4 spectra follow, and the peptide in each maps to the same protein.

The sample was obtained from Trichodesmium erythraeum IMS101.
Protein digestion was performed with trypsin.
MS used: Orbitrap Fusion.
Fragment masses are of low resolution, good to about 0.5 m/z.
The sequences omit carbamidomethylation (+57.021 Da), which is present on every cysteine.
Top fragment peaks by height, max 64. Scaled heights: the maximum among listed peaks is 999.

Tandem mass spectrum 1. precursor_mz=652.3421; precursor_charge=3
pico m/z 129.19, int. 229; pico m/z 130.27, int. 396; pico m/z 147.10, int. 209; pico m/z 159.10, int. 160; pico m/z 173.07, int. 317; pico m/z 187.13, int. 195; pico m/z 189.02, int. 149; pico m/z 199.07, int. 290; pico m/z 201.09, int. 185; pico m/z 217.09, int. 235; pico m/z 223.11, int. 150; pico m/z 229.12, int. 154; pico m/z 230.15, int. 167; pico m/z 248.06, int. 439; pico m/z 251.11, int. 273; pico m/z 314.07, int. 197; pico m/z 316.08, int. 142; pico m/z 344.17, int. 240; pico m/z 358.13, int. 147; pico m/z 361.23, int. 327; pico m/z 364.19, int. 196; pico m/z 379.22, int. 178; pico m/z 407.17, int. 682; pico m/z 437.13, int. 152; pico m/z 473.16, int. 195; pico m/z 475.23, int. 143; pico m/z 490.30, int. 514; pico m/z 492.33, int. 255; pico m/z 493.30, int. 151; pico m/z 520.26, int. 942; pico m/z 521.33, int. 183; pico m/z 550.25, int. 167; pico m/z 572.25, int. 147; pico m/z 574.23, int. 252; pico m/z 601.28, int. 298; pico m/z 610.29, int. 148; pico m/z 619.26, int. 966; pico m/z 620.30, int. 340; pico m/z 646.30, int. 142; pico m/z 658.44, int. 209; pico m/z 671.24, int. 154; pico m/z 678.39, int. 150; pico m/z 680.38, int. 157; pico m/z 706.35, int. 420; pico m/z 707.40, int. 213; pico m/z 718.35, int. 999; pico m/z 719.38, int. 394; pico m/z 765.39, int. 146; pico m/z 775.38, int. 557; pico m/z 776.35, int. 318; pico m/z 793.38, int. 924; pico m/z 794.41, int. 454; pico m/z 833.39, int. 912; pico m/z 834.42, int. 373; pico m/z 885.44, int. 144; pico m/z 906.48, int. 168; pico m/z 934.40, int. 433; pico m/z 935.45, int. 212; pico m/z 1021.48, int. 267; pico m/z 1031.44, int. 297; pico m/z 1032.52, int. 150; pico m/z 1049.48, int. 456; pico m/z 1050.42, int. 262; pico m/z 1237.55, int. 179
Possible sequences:
- GVIHLWSLDTDVEELTK, 99%
What each peak is:
y1 +K	147.10
y2 +T	248.06
y3 +L	361.23
y4 +E	490.30
y5 +E	619.26
y6 +V	718.35
y7 +D	833.39
y8 +T	934.40
y9 +D	1049.48
b4	407.17
b5 +L	520.26
b6 +W	706.35
b7 +S	793.38
b8 +L	906.48
b9 +D	1021.48
b11 +TD	1237.55
y3-NH3	344.17
y4-NH3	473.16
y5-H2O	601.28
y9-H2O	1031.44
b11-H2O^2	610.29
a4	379.22
a5	492.33
a6	678.39
a7	765.39
y13^2 or b7-H2O	775.38
p-H2O^3	646.30
W immonium	159.10
b5 iso1	521.33
y5 iso1	620.30
b6 iso1	707.40
y6 iso1	719.38
b7 iso1	794.41
y7 iso1	834.42
y8 iso1	935.45
y9-H2O iso1	1032.52
y9 iso1	1050.42

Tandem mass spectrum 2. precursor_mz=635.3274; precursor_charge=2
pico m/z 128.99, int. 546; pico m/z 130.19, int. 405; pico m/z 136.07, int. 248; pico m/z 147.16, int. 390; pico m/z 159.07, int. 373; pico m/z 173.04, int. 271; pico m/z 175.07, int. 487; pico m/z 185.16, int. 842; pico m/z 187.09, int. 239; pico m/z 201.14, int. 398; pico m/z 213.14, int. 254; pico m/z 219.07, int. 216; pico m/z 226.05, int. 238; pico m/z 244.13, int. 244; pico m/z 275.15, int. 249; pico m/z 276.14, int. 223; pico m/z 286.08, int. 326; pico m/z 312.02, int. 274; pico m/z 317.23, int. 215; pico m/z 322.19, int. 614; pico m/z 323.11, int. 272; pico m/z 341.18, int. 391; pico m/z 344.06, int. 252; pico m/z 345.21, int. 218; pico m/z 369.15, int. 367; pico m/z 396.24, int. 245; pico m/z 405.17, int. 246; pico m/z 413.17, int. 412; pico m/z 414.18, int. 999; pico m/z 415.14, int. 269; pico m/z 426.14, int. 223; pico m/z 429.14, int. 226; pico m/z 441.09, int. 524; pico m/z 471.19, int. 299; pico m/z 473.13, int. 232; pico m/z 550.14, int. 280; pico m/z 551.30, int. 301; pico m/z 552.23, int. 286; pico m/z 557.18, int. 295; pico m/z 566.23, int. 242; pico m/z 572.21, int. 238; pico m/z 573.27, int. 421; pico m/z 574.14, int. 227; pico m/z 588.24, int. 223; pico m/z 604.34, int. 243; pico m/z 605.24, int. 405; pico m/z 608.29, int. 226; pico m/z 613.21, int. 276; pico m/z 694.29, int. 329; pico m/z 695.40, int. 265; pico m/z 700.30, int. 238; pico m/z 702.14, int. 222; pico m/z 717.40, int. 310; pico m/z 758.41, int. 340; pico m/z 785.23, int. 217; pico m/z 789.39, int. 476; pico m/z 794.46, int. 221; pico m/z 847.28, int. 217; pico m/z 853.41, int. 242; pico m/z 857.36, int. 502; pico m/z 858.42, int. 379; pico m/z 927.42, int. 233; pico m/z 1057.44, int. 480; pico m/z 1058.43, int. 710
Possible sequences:
- VLAEYSGIDFR, 99%
What each peak is:
y1 +R	175.07
y2 +F	322.19
y4 +ID	550.14
y6 +SG	694.29
y7 +Y	857.36
y7^2	429.14
y9 +AE	1057.44
b2 +VL	213.14
b4 +AE	413.17
a2	185.16
Y immonium	136.07

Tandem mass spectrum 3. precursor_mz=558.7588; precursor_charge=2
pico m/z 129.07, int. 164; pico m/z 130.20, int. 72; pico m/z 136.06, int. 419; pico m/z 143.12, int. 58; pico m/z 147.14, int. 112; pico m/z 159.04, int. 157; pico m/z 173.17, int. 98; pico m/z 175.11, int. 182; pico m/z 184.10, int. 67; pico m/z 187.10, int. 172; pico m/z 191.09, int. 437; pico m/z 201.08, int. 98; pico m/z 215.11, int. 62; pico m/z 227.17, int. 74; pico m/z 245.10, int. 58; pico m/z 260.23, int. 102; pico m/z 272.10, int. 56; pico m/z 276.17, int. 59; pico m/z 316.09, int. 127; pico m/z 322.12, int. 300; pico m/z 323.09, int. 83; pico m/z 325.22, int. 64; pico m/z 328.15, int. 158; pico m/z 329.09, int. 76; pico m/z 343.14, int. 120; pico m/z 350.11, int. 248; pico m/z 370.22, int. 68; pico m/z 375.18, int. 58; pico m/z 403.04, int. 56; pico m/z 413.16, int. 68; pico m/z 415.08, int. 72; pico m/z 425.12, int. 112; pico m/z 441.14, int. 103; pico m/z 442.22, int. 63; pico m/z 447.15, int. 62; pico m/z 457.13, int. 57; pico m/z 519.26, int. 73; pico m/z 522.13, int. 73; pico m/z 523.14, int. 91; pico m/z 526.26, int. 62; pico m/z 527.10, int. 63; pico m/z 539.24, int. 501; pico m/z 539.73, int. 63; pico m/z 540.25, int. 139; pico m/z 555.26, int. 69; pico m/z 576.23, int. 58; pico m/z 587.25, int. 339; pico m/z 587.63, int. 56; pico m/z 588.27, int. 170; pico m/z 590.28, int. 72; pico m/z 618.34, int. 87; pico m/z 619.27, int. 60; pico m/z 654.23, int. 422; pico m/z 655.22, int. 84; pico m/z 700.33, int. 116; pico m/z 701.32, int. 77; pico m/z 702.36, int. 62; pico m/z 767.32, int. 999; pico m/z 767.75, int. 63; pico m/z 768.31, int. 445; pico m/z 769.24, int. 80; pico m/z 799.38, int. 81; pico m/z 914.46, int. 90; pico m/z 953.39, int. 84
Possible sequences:
- YWIDNYSR, 99%
What each peak is:
y1 +R	175.11
y3 +YS	425.12
y4 +N	539.24
y5 +D	654.23
y6 +I	767.32
y7 +W	953.39
b2 +YW	350.11
y2-NH3	245.10
y4-NH3	522.13
a2	322.12
W immonium	159.04
y5 iso1	655.22

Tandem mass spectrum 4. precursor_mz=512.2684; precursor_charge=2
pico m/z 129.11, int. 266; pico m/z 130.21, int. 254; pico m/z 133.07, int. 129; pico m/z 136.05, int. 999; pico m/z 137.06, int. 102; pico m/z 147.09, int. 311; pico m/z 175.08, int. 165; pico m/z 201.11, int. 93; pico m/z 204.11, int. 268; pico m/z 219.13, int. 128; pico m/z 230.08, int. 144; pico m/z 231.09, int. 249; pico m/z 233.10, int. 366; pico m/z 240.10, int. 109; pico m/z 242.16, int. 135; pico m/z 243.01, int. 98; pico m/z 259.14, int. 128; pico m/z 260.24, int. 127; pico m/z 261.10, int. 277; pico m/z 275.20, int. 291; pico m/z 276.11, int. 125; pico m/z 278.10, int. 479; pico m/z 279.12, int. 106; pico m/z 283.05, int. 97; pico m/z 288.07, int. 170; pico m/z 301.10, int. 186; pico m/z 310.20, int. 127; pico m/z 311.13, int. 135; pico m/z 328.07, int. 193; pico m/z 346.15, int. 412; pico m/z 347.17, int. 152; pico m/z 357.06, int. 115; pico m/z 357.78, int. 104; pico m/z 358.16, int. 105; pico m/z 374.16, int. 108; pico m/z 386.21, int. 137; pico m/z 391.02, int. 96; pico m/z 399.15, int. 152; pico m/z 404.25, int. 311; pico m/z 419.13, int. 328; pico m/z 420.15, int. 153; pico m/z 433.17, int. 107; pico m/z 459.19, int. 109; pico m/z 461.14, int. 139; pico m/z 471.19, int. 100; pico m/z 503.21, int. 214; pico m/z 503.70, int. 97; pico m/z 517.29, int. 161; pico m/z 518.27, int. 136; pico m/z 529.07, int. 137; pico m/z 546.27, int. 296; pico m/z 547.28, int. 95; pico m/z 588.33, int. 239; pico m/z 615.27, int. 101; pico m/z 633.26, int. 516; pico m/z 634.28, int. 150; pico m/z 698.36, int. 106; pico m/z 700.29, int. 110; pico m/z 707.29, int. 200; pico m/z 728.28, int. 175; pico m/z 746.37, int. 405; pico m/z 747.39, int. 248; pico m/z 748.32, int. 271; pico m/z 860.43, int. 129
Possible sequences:
- QFCAIGSLK, 99%
What each peak is:
y1 +K	147.09
y4 +GSL	404.25
y5 +I	517.29
y6 +A	588.33
y7 +C	748.32
y1-H2O	129.11
y2-H2O	242.16
b3-NH3	419.13
b7-H2O	746.37
b8-NH3	860.43
b2-NH3 or y5^2	259.14
p-H2O^2	503.21
b7-H2O iso1	747.39

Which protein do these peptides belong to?
Beta-ketoacyl synthase (Tery_3821, Q10Y09).